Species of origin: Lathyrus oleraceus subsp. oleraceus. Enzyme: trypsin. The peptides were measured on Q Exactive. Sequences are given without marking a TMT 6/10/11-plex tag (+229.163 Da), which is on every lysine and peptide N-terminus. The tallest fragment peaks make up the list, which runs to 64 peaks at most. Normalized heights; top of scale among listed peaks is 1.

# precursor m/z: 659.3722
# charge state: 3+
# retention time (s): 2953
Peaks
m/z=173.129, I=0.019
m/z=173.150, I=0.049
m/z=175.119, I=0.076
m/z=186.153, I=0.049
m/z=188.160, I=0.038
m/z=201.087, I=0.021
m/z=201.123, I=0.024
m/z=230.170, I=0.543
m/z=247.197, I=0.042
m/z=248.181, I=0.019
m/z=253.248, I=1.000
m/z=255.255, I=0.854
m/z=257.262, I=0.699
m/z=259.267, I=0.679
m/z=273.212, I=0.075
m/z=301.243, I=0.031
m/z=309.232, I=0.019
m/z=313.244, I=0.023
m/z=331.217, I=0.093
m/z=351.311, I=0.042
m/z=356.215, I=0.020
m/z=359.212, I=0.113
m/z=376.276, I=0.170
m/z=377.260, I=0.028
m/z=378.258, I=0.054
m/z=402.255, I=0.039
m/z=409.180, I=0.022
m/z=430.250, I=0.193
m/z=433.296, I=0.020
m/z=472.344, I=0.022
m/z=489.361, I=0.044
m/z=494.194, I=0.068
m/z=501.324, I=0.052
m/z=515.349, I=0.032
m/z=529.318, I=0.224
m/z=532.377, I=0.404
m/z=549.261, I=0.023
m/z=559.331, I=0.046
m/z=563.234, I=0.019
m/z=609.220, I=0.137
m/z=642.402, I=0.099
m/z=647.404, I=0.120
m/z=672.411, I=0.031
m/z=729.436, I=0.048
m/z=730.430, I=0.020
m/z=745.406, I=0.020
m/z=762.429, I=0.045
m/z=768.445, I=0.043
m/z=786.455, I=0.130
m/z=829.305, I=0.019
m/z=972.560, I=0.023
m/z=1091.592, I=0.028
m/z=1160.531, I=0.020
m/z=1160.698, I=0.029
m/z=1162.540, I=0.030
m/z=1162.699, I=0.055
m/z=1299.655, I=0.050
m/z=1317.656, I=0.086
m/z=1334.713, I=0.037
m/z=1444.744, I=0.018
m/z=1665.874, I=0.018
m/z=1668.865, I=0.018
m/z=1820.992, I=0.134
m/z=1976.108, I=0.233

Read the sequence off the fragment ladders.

Precursor m/z = 659.3722, charge = 3+, neutral mass = 1975.095 Da.

The y ions, taken from the C-terminus, build up from water plus a proton (19.018):
y1 175.119: +156.101 = R
y2 532.377: +357.258 = K(+229.16)
y3 647.404: +115.027 = D
y4 762.429: +115.025 = D
y ion 1091.592: +329.163 = a gap that this step does not resolve
y ion 1334.713: +243.121 = perhaps R + S (order unknown)
Final y -> MH+: 641.39 = a gap that this step does not resolve

b ions: N-terminus first, starting mass one proton (1.007):
b1 359.212: +358.205 = E with the terminal +229.16
b2 430.250: +71.038 = A
b3 529.318: +99.068 = V
b4 642.402: +113.084 = L/I
b5 729.436: +87.034 = S
b6 786.455: +57.019 = G
b8 972.560: +186.105 = perhaps S + V (order unknown)
b ion 1444.744: +472.184 = a gap that this step does not resolve
The last b ion falls 513.35 short of MH+ minus water, which corresponds to perhaps K(+229.16) + R (order unknown)

Between the cleavages of b 786.455 and y 1091.592, by the precursor mass: 99.06 = V
Between the cleavages of b 972.560 and y 1091.592, by the precursor mass: 87.04 = S
Between the cleavages of b 972.560 and y 762.429, by the precursor mass: 242.12 = perhaps E + L/I, or N + Q (order unknown)

That gives EAVLSGVS(242.12 Da)DDKR; these steps do not settle the rest. Any L could be I.

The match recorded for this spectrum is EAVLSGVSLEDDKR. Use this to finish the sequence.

- LE: calculated 242.127, observed 242.12
Whole peptide: calculated 1975.099 Da, measured 1975.095.

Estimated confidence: high
What each peak is:
y1 175.119
whole tag 230.170
a1 331.217
b1 359.212
a2 402.255
b2 430.250
a3 501.324
y2-NH3 515.349
b3 529.318
y2 532.377
b4 642.402
y3 647.404
b5 729.436
y4-NH3 745.406
y4 762.429
b6-H2O 768.445
b6 786.455
b8 972.560
y7 1091.592
y10 1334.713
b12 1444.744
p 1976.108